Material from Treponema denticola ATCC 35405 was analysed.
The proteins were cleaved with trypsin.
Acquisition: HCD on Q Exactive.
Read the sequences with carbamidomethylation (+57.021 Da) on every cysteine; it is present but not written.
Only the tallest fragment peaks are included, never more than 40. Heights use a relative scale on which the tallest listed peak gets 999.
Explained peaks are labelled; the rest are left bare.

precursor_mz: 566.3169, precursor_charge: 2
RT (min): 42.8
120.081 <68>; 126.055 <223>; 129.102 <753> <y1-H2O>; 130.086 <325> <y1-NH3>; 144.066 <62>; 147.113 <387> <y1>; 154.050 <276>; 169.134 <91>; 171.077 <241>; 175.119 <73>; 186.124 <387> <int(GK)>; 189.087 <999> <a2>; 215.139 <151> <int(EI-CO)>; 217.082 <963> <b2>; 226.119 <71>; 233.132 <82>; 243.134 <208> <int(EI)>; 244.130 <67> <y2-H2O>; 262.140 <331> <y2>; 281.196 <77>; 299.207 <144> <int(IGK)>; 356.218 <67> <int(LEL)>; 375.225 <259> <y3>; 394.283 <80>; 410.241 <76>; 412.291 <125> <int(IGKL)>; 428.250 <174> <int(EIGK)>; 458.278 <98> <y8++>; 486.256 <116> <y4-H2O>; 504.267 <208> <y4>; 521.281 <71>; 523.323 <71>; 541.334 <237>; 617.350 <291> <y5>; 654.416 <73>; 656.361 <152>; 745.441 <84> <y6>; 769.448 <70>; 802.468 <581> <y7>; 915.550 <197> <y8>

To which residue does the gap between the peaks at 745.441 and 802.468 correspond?
It works out to 57.027, which fits glycine (G) (residue mass 57.021).

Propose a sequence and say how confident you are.
SEIGKLELDK
Probability: 99%
Could also be: none close

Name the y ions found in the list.
y1, y2, y3, y4, y5, y6, y7 and y8.

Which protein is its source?
SPFH domain/Band 7 family protein (TDE_0705, Q73PU1), residues 117 to 126.

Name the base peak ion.
Peak m/z 189.087 -> a2: the first 2 residues (SE), charge 1+, minus CO.